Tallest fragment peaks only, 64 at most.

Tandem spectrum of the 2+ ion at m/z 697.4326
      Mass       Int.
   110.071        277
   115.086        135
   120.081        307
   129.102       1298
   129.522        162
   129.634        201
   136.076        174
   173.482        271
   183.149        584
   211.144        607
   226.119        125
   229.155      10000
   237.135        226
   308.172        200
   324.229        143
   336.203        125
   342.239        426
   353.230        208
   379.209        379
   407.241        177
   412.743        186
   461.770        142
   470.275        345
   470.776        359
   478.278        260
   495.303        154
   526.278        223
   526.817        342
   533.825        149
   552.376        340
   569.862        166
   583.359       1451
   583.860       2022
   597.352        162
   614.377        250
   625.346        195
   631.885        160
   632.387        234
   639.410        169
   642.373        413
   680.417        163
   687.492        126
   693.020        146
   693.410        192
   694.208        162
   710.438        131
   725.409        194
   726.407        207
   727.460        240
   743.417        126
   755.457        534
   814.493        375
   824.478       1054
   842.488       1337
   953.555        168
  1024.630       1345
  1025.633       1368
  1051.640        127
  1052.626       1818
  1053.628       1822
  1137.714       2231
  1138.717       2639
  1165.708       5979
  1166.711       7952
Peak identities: [(229.155, "y2 +PL"), (342.239, "y3 +L"), (552.376, "y5 +PL"), (639.410, "y6 +S"), (353.230, "b3 +VPR"), (495.303, "b5 +AA"), (642.373, "b6 +F"), (755.457, "b7 +L"), (842.488, "b8 +S"), (470.275, "b9++ +P"), (1052.626, "b10 +L"), (526.817, "b10++"), (1165.708, "b11 +L"), (583.359, "b11++"), (631.885, "b12++ +P"), (211.144, "y2-H2O"), (324.229, "y3-H2O"), (336.203, "b3-NH3"), (407.241, "b4-NH3"), (478.278, "b5-NH3"), (625.346, "b6-NH3"), (824.478, "b8-H2O"), (412.743, "b8-H2O++"), (614.377, "a6"), (727.460, "a7"), (814.493, "a8"), (1024.630, "a10"), (1137.714, "a11"), (120.081, "imm. F"), (470.776, "b9++ iso1"), (583.860, "b11++ iso1"), (632.387, "b12++ iso1"), (1025.633, "a10 iso1"), (1053.628, "b10 iso1"), (1138.717, "a11 iso1"), (1166.711, "b11 iso1")]
Candidate: VPRAAFLSPLLPL
Assignment confidence: almost certain
Elemental formula: C68H112N16O15
Theoretical neutral mass: 1392.8493 Da
Precursor error: +1.0 ppm
Cleavages seen: 9 of 12
Protein match: Endoplasmic reticulum resident protein 29 (ERP29, P30040)
Residues: 5-17
Organism: Homo sapiens
Neutral mass: 1392.851 Da

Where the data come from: Sample origin: Homo sapiens. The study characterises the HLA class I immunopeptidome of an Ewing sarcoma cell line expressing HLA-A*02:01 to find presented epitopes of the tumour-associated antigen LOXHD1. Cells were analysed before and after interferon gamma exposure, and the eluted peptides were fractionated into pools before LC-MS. Sample details: run type: fraction series; strain: SK-N-MC expressing HLA-A*02:01; material: cells; health: Ewing sarcoma; treatment: interferon gamma; dose: 100 IU/mL; time: 24 h; extract: HLA class I peptides (bb7.2 immunoprecipitation); fraction: 9. Enzyme: none (no digestion step). Run on Orbitrap Fusion, fragmented with HCD.